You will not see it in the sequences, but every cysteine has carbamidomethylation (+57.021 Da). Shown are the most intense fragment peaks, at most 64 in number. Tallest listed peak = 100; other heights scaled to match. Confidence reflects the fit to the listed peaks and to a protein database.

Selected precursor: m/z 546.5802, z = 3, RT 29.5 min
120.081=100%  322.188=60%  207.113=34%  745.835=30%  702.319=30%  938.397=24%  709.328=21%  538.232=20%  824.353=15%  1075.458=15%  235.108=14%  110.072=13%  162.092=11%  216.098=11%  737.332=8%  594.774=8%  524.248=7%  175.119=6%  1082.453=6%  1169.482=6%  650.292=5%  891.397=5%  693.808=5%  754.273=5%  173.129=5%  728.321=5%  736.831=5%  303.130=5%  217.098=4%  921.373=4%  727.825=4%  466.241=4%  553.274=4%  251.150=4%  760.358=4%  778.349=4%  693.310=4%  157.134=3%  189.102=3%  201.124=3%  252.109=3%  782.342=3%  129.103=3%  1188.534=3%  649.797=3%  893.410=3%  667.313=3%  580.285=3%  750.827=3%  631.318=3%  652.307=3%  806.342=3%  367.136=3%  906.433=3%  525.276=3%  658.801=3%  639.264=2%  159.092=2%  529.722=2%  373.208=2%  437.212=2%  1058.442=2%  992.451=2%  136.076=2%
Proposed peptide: FSSQIHNN[Deamidated]GQSDFR - very high
Molecular formula: C69H100N22O25
Protein: Lysyl oxidase homolog 2 (LOXL2, Q9Y4K0)
Residues: 599-612
Order taken from the database: none
Fragment ions: {"immonium H": 110.072, "immonium F": 120.081, "y1": 175.119, "a2": 207.113, "int. SQ": 216.098, "b2-H2O": 217.098, "b2": 235.108, "int. IH": 251.150, "int. HN": 252.109, "int. SSQ": 303.130, "y2": 322.188, "int. HNN[Deamidated]": 367.136, "y3": 437.212, "int. SQIH": 466.241, "y4": 524.248, "y9-NH3++": 529.722, "y9++": 538.232, "y10++": 594.774, "y11-H2O++": 649.797, "y11-NH3++": 650.292, "y5": 652.307, "y11++": 658.801, "y12-H2O++": 693.310, "y12-NH3++": 693.808, "y12++": 702.319, "y6": 709.328, "y13-H2O++": 736.831, "y13++": 745.835, "y7-H2O": 806.342, "y7": 824.353, "y8-NH3": 921.373, "y8": 938.397, "y9": 1075.458, "y10": 1188.534}

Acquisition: The sample originates from Homo sapiens. The digestion used trypsin. Peptide fragmentation: HCD.